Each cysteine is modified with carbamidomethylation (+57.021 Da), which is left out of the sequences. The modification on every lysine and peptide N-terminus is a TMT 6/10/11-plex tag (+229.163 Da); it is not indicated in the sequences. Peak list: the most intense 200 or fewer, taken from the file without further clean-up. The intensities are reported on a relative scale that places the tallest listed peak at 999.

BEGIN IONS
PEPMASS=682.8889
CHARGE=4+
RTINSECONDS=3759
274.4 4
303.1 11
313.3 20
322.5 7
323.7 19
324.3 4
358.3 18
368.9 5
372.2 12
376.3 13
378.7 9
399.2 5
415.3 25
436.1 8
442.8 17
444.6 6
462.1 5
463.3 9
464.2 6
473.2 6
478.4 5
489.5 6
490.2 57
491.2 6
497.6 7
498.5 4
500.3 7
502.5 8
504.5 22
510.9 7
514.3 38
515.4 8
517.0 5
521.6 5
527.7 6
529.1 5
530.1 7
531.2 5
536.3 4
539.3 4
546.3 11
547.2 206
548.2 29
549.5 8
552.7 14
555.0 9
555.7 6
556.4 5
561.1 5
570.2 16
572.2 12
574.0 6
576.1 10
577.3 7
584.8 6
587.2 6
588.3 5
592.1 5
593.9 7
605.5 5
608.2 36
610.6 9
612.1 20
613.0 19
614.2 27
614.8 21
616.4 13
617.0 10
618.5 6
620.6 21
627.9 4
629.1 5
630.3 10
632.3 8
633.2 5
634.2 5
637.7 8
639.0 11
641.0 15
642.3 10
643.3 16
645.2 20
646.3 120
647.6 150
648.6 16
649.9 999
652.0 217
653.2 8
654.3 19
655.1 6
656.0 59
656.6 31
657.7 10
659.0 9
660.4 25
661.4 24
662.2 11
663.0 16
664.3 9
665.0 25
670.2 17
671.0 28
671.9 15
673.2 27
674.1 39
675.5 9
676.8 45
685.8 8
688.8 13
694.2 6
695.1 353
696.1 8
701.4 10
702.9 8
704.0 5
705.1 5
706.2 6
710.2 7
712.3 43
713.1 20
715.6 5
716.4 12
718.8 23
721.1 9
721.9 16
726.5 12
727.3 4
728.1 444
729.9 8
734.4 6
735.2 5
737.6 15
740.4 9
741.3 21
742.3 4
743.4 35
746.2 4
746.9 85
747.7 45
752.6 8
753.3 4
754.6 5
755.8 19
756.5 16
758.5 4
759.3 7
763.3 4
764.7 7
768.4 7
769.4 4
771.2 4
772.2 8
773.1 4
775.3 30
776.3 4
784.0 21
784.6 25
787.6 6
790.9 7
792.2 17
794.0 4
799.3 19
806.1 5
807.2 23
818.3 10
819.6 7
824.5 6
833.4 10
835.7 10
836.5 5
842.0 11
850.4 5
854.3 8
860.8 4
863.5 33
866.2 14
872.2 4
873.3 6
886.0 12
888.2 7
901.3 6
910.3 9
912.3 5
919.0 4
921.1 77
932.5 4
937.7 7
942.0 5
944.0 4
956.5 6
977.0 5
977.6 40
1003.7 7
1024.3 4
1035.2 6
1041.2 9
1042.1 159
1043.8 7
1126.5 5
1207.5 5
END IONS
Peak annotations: 547.2 y3, 1042.1 b15(2+), 646.3 y4, 746.9 b10-18(2+), 921.1 b13(2+), 656.0 b8(2+), 490.2 y2, 712.3 b9(2+), 977.6 b14(2+), 863.5 b12(2+), 775.3 y5, 548.2 y3 iso1, 491.2 y2 iso1, 776.3 y5 iso1
First choice: EKPAPELSLSSQDLEVGKN
Reliability: near certain
Mods: only the fixed ones
Theoretical neutral mass: 2727.5263 Da
Cleavages seen: 8 of 18
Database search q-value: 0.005

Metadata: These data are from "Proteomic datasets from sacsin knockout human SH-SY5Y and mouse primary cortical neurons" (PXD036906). The sample was obtained from Mus musculus. Proteolysis: trypsin. The method of fragmentation was CID. Fragment tolerance: 0.5 m/z.